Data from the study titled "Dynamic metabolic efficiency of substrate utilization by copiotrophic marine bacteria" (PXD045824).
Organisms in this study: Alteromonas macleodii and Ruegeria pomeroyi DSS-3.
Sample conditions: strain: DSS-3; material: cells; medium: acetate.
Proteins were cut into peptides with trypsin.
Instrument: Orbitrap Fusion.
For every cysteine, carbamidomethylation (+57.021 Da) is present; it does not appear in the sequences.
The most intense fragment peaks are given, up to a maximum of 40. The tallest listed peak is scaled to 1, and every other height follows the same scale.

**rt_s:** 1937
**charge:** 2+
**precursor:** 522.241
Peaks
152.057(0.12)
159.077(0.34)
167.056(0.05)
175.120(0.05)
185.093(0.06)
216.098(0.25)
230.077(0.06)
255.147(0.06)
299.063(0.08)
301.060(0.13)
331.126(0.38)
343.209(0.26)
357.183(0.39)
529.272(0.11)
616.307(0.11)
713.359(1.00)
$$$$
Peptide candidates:
1. TGGDPSADAPR [99%]
Elemental formula: C41H66N14O18 | Calculated mass: 1042.4680 Da | Backbone bonds with an ion: 7 of 10 | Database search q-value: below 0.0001 | From protein: HNH domain-containing protein (SPOA0125, Q5LLA1) | Protein positions: 287-297 | Taxon: Ruegeria pomeroyi | Neutral mass: 1042.467 Da | Order not fixed by the main ion series: T1-G2, A7-D8, A9-P10
Interpreted peaks: b2 (159.08) | y1 (175.12) | int(PS) (185.09) | b3 (216.10) | int(GGD) (230.08) | y2-NH3 (255.15) | b4 (331.13) | y3 (343.21) | y7++ (357.18) | y5 (529.27) | y6 (616.31) | y7 (713.36)